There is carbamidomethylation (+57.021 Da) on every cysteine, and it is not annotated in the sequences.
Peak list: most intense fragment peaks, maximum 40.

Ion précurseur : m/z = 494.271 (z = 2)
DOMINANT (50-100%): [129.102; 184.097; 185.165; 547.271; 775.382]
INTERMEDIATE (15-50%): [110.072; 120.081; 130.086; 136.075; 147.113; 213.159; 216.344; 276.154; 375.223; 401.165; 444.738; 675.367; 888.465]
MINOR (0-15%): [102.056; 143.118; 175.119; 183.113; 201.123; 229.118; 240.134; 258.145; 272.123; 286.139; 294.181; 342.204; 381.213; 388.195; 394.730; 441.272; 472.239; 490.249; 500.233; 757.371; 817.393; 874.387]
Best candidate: VLK[+100.0160]GDVEK (0.99)
Mods: succinylation on K3 | Chemical formula: C43H74N10O16 | Share of listed intensity explained: 69% | From protein: Actin-related protein 2 (Actr2, P61161) | Observed mass: 986.527 Da
Peak assignments: 185.165 a2 | 547.271 y5 | 129.102 y1-H2O | 775.382 y6 | 147.113 y1 | 401.165 internal-K[+100.0160]GD | 130.086 y1-NH3 | 213.159 b2 | 888.465 y7 | 375.223 y3 | 444.738 y7 2+ | 276.154 y2 | 258.145 y2-H2O | 201.123 internal-VE-CO | 472.239 y4-H2O | 500.233 internal-K[+100.0160]GDV | 272.123 internal-GDV | 490.249 y4 | 441.272 b3 | 229.118 internal-VE | 757.371 y6-H2O | 342.204 internal-LK[+100.0160] | 286.139 internal-K[+100.0160]G | 102.056 immonium E | 388.195 y6 2+

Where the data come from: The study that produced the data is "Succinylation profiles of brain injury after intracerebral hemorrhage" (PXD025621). Species: Mus musculus. Conditions of this sample: strain: C57BL/6; material: brain tissue; treatment: sham (saline injection); time: 3 days after surgery; extract: succinyllysine-enriched peptides. Digestion protease: trypsin. Mass spectrometer: Q Exactive HF. Fragmentation method: HCD.